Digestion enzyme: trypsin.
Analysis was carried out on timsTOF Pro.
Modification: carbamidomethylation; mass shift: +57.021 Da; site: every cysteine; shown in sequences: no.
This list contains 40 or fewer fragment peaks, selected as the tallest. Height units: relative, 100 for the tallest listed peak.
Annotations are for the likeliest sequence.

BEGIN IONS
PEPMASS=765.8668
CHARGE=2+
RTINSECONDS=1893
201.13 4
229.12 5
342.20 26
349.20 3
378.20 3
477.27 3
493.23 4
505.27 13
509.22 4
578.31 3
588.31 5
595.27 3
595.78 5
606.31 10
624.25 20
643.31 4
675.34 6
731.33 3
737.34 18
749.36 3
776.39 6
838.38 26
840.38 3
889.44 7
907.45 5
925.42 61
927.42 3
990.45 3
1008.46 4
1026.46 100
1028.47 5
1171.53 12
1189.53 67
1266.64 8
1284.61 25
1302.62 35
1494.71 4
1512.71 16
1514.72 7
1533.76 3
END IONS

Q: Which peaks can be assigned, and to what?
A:
  201.13 a2
  229.12 b2
  342.20 b3
  378.20 int LYT
  477.27 a4
  505.27 b4
  509.22 y4
  588.31 b5-H2O
  595.27 y10++
  606.31 b5
  624.25 y5
  675.34 b6-H2O
  737.34 y6
  776.39 b7-H2O
  838.38 y7
  925.42 y8
  1008.46 y9-H2O
  1026.46 y9
  1171.53 y10-H2O
  1189.53 y10
  1284.61 y11-H2O
  1302.62 y11

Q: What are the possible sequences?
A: DILYTSTLDCAMK 0.99

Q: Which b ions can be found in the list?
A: b2, b3, b4 and b5.

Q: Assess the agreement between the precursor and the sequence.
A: With a calculated m/z of 765.8626, the error comes to +5.5 ppm.